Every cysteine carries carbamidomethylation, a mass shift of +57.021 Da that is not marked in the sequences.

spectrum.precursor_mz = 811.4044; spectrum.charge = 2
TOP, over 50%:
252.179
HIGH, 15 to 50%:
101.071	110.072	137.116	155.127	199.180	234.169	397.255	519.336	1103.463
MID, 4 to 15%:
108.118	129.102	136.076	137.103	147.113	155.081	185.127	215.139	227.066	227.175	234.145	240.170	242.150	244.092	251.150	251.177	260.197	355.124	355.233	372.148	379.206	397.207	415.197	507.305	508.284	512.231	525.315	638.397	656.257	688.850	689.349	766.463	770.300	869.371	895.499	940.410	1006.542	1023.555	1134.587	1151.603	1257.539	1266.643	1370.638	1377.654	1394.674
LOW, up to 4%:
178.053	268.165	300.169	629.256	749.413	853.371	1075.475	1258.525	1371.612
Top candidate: SSEGSAHNVAYPGIPK[Label:13C(6)15N(2)] (prob. 0.99)
Calculated monoisotopic mass: 1620.7987 Da | Precursor error: -2.8 ppm | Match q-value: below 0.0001 | Protein match: Histone-lysine N-methyltransferase 2A (KMT2A, Q03164) | Protein positions: 2315-2330 | Species: Homo sapiens | Neutral mass: 1620.794 Da | Order not shown by the fragments: S1-H7, P12-G13
Explained peaks: [(110.07, "imm H"), (136.08, "imm Y"), (137.12, "y1-H2O"), (155.13, "y1"), (234.17, "y2-H2O"), (252.18, "y2"), (268.17, "internal PGI"), (519.34, "y5"), (656.26, "b7"), (770.30, "b8"), (869.37, "b9"), (940.41, "b10"), (1075.48, "a11"), (1103.46, "b11"), (1257.54, "b13"), (1370.64, "b14")]

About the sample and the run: The sample analysed here came from Homo sapiens. The sample: strain: HEK293T; material: nuclear extract pull-down; extract: mononucleosome pull-down, in-gel digest; bait: H2AK119ub1 mononucleosome and unmodified H2A mononucleosome mixed. Peptides were generated by digestion with trypsin. Tandem mass spectra were obtained on Q Exactive by means of HCD fragmentation.